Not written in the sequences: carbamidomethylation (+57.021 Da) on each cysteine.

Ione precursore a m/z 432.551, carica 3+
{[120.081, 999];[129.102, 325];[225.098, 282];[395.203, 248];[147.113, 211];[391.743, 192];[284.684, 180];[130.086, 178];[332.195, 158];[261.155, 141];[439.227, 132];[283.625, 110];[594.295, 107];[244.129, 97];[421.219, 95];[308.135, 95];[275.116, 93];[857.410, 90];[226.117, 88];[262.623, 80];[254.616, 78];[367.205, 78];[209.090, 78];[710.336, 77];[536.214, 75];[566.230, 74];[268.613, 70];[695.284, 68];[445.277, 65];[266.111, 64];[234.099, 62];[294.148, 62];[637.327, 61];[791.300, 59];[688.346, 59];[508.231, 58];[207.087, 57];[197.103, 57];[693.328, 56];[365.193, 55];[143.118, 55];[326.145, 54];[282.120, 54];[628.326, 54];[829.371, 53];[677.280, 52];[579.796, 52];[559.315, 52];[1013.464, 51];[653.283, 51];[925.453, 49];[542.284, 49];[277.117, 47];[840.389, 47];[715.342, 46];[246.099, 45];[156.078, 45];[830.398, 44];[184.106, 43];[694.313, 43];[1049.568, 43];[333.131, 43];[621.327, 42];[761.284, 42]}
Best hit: HSTIFENLANK plus a sodium ion in place of a proton (+21.982 Da), site not determined, probable, 90%
Neutral mass: 1294.631 Da
Matched peaks: {"120.081": "imm. F", "129.102": "y1-18", "225.098": "b2", "147.113": "y1", "130.086": "y1-17", "332.195": "y3", "261.155": "y2", "439.227": "b4", "244.129": "y2-17", "421.219": "b4-18", "308.135": "b3-18", "857.410": "y7", "710.336": "y6", "445.277": "y4", "207.087": "b2-18", "197.103": "a2", "693.328": "y6-17", "326.145": "b3", "579.796": "y10(2+)", "559.315": "y5", "542.284": "y5-17", "840.389": "y7-17"}

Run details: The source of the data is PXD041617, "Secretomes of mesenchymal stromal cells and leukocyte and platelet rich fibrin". The origin of the sample is Homo sapiens. Conditions of this sample: material: L-PRF conditioned medium; extract: conditioned medium, 3 kDa ultrafiltration. For digestion, trypsin was used. Peptides were fragmented with HCD and the spectra were recorded on LTQ Orbitrap Elite.